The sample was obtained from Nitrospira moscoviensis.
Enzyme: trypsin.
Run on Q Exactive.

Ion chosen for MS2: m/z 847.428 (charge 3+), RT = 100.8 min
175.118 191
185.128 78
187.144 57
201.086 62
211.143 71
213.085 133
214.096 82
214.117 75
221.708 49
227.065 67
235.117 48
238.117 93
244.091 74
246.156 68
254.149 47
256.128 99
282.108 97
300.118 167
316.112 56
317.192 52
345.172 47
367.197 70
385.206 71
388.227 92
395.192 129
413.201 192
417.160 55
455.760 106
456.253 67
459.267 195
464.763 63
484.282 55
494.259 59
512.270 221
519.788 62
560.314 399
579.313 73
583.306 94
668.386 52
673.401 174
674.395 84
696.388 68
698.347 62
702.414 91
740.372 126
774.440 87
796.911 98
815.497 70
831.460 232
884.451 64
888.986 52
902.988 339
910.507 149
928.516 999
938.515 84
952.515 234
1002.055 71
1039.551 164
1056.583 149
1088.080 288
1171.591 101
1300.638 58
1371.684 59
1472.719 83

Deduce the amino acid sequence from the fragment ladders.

The precursor at m/z 847.428 with charge 3+ has a neutral mass of 2539.262 Da.

y fragments, read from the C-terminus, starting with one water and one proton (19.018):
y1 175.118: +156.100 = R
y2 246.156: +71.038 = A
y3 317.192: +71.036 = A
y4 388.227: +71.035 = A
y5 459.267: +71.040 = A
y6 560.314: +101.047 = T
y7 673.401: +113.087 = L/I
y8 774.440: +101.039 = T
y9 831.460: +57.020 = G
y10 928.516: +97.056 = P
y11 1056.583: +128.067 = Q
y12 1171.591: +115.008 = D
y13 1300.638: +129.047 = E
y14 1371.684: +71.046 = A
y15 1472.719: +101.035 = T
Remainder from the last y ion to MH+: 1067.55 = a gap of unknown composition

In the b series, reading runs from the N-terminus and begins at a proton (1.007):
b2 185.128: +184.121 = perhaps A + L/I (order unknown)
b? 696.388: +511.260 = a gap of unknown composition

b 696.388 plus y 1472.719 differs from the neutral mass plus two protons by 372.17 = perhaps W + W

From these steps alone: <gap 184.121><gap 511.260><gap 372.17>TAEDQPGTLTAAAAR. L is written for L/I.

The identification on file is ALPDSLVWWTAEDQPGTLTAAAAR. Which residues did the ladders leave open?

- AL: calculated 184.121, observed 184.121
- PDSLV: calculated 511.264, observed 511.260
- WW: calculated 372.159, observed 372.17
The peptide's calculated mass is 2539.271 Da.

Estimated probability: 0.99
Peak identities:
y1 +R: 175.118
y2 +A: 246.156
y3 +A: 317.192
y4 +A: 388.227
y5 +A: 459.267
y6 +T: 560.314
y7 +L: 673.401
y8 +T: 774.440
y9 +G: 831.460
y10 +P: 928.516
y10(2+): 464.763
y11 +Q: 1056.583
y12 +D: 1171.591
y13 +E: 1300.638
y14 +A: 1371.684
y15 +T: 1472.719
b2 +AL: 185.128
b7: 696.388
y10-H2O: 910.507
y10-H2O(2+): 455.760
y10-NH3(2+): 456.253
y11-NH3: 1039.551
y11-H2O(2+): 519.788
b6-H2O: 579.313
internal AE: 201.086
internal LP: 211.143
internal PD: 213.085
internal AAA: 214.117
internal PGT-H2O: 238.117
internal DQ: 244.091
internal PGT: 256.128
internal PDS-H2O: 282.108
internal PDS: 300.118
internal AED: 316.112
internal LPDS: 413.201
internal TAED: 417.160
internal PDSLV: 512.270
internal PDSLVW: 698.347